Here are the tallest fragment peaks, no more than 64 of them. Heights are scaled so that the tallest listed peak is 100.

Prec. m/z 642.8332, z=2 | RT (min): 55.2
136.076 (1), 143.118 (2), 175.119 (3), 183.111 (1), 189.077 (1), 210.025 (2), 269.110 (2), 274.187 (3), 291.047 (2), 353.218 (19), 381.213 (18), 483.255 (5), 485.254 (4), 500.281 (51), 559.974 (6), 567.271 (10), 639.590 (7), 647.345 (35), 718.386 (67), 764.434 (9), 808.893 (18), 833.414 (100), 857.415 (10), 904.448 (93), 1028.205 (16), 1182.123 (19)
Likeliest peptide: [Gln->pyro-Glu]-QVGLADAFPEVR, confident
Modified residues: cyclisation to pyroglutamate on the N-terminus | Chemical formula: C58H89N15O18 | Mass error: +0.7 ppm | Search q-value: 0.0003 | Protein match: Fe3+-siderophore ABC transporter,substrate binding protein (CMN_00335, A0AAI8ZG53) | Protein positions: 248-259 | Organism: Clavibacter nebraskensis | Residues whose order the peaks leave open: Q1-L4, P9-E10
Peak assignments: y1 175.119, a2 183.111, y2 274.187, a4 353.218, b4 381.213, y4-17 483.255, y4 500.281, b6 567.271, y5 647.345, y6 718.386, y7 833.414, y8 904.448

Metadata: Sample: Clavibacter nebraskensis NCPPB 2581. Experimental condition: material: bacterial secretome; strain: DOAB232 (weakly aggressive); medium: tomato xylem sap (non-host). Protease used: trypsin. Instrument: Q Exactive.